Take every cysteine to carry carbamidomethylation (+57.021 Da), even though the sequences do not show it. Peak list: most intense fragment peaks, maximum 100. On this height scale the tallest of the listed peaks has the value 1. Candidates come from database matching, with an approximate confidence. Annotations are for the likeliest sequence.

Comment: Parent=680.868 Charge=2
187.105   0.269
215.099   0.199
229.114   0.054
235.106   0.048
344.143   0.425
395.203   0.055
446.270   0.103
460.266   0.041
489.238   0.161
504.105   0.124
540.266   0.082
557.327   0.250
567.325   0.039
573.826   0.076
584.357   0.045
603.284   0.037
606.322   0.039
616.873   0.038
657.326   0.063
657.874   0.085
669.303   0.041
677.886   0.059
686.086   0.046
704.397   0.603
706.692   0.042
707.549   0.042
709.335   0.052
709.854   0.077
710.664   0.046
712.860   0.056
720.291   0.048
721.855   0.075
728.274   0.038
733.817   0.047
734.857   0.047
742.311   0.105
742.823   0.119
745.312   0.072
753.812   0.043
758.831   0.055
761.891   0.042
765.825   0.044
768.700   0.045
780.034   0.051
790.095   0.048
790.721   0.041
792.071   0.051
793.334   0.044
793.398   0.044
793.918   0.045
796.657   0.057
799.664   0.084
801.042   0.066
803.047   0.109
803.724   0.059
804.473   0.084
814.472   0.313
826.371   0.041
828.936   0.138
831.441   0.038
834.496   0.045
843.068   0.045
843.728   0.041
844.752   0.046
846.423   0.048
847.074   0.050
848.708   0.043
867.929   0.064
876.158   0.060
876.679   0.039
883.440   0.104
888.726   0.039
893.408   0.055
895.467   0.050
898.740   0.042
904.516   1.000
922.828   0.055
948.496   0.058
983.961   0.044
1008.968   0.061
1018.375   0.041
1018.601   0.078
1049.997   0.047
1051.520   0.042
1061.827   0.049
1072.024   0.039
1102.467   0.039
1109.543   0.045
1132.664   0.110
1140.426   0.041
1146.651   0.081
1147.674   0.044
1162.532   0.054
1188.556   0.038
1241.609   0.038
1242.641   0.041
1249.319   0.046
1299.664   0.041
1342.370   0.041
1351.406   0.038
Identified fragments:
ion	m/z
y5	557.327
y6	704.397
y8	904.516
y10	1146.651
y10(2+)	573.826
b2	215.099
b3	344.143
b5-H2O	540.266
b8-H2O	883.440
a2	187.105
Peptide: DVEITVFPEIAK
Probability: 0.90
Competing matches: none found
Mods: none; Chemical formula: C63H101N13O20; Calculated monoisotopic mass: 1359.7286 Da; Bond coverage: 5 of 11; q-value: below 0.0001; Observed mass: 1359.721 Da; Order not fixed by the main ion series: D1-V2, T5-V6, P8-K12

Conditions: Sample from Cuniculiplasma divulgatum. The sample: strain: S5 (JCM 30642T); material: cells; medium: modified DSMZ medium 88. The digest was prepared with trypsin.